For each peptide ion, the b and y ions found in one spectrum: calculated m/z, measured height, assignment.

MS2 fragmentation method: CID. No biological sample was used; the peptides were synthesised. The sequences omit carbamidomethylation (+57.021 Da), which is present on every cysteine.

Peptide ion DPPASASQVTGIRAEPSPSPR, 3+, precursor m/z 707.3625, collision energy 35
213.087	2% b2
310.140	3% b3
381.177	4% b4
468.209	2% b5
498.765	7% y9++
539.246	3% b6
583.817	8% y11++
626.278	2% b7
634.341	7% y12++
640.341	7% y6
683.875	4% y13++
740.873	5% b15++
747.905	5% y14++
754.337	1% b8
791.421	19% y15++
826.939	14% y16++
840.421	1% y8
853.405	2% b9
870.455	26% y17++
905.974	14% y18++
954.453	100% b10
1124.558	2% b12

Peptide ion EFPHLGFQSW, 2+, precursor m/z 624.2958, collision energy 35
205.097	63% y1
277.118	12% b2
292.129	100% y2
414.706	2% b7++
420.188	20% y3
486.240	51% y8++
511.230	20% b4
522.251	51% b9++
559.775	7% y9++
567.256	12% y4
681.336	10% b6
737.362	10% y6
828.404	15% b7
874.421	2% y7
956.462	39% b8
971.473	66% y8
1043.495	44% b9

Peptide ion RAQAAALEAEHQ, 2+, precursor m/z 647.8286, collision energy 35
284.135	12% y2
285.161	2% b6++
341.703	2% b7++
356.204	1% b3
406.225	4% b8++
413.178	2% y3
427.241	2% b4
441.743	3% b9++
470.230	2% y9++
484.215	12% y4
498.278	4% b5
569.315	6% b6
569.778	3% y11++
574.794	100% b11++
613.258	7% y5
682.399	11% b7
726.342	3% y6
797.379	2% y7
811.442	29% b8
868.416	2% y8
882.479	14% b9
939.453	2% y9
1011.522	63% b10
1148.581	10% b11

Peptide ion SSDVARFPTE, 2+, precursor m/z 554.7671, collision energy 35
175.071	2% b2
249.108	3% y2
290.098	27% b3
346.161	41% y3
389.167	23% b4
410.222	3% y7++
430.717	12% b8++
460.204	16% b5
467.735	13% y8++
481.241	30% b9++
493.229	43% y4
511.251	4% y9++
616.305	50% b6
649.330	37% y5
720.367	100% y6
763.373	74% b7
819.436	19% y7
860.426	1% b8
934.463	21% y8
961.474	21% b9

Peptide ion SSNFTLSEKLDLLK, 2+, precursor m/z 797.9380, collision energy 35
260.197	6% y2
289.114	5% b3
373.281	23% y3
436.183	10% b4
473.284	3% y8++
488.308	17% y4
529.826	1% y9++
537.230	8% b5
554.288	2% b10++
580.350	12% y10++
601.392	17% y5
611.801	2% b11++
650.314	9% b6
653.884	24% y11++
668.343	5% b12++
710.906	54% y12++
724.885	1% b13++
729.487	34% y6
737.346	2% b7
754.422	10% y13++
858.529	22% y7
866.389	6% b8
945.562	100% y8
994.484	3% b9
1058.646	62% y9
1107.568	15% b10
1159.693	69% y10
1222.595	52% b11
1306.762	12% y11
1335.679	21% b12
1420.805	4% y12
1448.763	26% b13

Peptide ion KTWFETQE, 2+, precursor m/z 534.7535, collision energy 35
230.150	26% b2
276.119	17% y2
377.167	57% y3
397.198	4% b6++
416.229	32% b3
461.227	23% b7++
506.209	52% y4
563.298	54% b4
653.278	31% y5
692.340	94% b5
793.388	40% b6
839.357	18% y6
921.446	100% b7
940.405	3% y7

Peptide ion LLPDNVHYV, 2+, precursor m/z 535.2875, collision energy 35
227.175	10% b2
422.203	100% y7++
517.277	1% y4
843.400	39% y7

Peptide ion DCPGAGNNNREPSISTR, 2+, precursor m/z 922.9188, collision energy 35
660.367	8% y6
736.864	2% y14++
785.390	5% y15++
789.410	1% y7
865.405	100% y16++
1185.470	4% b11

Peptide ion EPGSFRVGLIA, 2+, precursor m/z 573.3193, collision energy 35
203.139	100% y2
227.103	17% b2
284.124	25% b3
316.223	17% y3
373.245	33% y4
415.711	17% b8++
460.272	8% y9++
472.313	58% y5
528.795	83% b10++
628.414	92% y6
775.482	42% y7
943.500	17% b9